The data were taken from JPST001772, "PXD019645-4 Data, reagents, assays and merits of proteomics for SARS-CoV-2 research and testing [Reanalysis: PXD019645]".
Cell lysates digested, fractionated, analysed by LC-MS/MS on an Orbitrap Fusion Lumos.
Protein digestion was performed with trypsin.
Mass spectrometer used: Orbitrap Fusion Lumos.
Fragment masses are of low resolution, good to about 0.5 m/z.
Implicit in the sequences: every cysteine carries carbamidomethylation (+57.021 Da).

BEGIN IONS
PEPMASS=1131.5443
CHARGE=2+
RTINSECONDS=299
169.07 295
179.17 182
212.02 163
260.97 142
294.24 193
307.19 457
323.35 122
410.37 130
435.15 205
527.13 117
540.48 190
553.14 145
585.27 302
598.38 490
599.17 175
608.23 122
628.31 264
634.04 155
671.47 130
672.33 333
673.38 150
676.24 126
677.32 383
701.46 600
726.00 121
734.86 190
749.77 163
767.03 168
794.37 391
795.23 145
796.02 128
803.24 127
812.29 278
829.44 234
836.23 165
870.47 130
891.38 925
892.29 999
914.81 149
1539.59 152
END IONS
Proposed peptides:
#1 RPMGQMKPDDSKPPVYGACK 90%
Precursor error: -0.6 ppm | Explained intensity: 42% | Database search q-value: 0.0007 | Neutral mass: 2261.074 Da | Residues whose order the peaks leave open: R1-M6, P8-K12, P14-V15, G17-A18, C19-K20
Peak annotations:
891.38  y8
701.46  b6
598.38  y5
307.19  y2
794.37  y7
812.29  b7-NH3
829.44  b7
435.15  y4
734.86  b13²⁺
914.81  b16²⁺
795.23  y7 13C
553.14  b5-NH3